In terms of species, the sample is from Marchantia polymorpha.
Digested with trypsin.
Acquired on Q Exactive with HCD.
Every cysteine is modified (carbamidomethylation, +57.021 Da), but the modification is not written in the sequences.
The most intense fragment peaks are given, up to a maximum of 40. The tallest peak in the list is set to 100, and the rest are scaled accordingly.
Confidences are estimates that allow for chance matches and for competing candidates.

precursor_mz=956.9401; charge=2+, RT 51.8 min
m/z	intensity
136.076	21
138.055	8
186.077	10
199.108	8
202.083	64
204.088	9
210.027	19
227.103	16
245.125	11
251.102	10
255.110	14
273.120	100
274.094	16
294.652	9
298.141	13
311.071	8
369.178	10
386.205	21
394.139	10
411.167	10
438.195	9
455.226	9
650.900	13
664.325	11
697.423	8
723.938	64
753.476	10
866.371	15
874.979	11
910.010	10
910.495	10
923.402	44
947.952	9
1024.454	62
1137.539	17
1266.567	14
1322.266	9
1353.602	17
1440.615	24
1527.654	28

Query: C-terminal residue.
The residue is serine (S).

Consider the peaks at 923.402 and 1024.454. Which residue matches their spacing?
The difference is 101.052, which corresponds to threonine (T), residue mass 101.048.

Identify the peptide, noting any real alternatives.
NSALSSSEITGSDSSRDLS (confidence 99%)

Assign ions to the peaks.
b(2) at 202.083 | a(3) at 245.125 | b(3)-H2O at 255.110 | b(3) at 273.120 | b(4)-NH3 at 369.178 | b(4) at 386.205 | b(5)-H2O at 455.226 | y(6) at 664.325 | y(8) at 866.371 | y(9) at 923.402 | p-H2O++ at 947.952 | y(10) at 1024.454 | y(11) at 1137.539 | y(12) at 1266.567 | y(13) at 1353.602 | y(15) at 1527.654